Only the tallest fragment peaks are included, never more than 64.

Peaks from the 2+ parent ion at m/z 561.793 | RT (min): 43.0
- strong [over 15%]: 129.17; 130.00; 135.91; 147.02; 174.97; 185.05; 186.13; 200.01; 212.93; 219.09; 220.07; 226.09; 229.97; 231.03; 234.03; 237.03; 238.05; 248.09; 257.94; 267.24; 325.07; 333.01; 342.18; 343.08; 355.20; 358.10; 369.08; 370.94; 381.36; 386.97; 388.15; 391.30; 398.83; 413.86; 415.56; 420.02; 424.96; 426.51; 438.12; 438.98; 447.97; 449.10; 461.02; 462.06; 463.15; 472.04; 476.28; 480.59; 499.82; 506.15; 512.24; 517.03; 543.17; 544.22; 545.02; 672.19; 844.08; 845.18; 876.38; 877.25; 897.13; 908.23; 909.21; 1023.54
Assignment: KTLEEEFAR
Chance of being right: 0.90
Elemental formula: C49H79N13O17; Explained intensity: 5%; Bond coverage: 3 of 8; Protein match: STE20-like serine/threonine-protein kinase (SLK, Q9H2G2); Taxon: Homo sapiens; Stretches of unproven order: K1-T2, E4-A8
Annotation: y1 (174.97) | b2 (229.97) | b3 (343.08) | b2-17 (212.93)

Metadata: Species sampled: Homo sapiens. Conditions of this sample: run type: fraction series; material: subcutaneous adipose tissue; fraction: gel slice 1. Proteolytic enzyme: trypsin. Instrument = Orbitrap Fusion Lumos. Fragment tolerance: 0.5 m/z.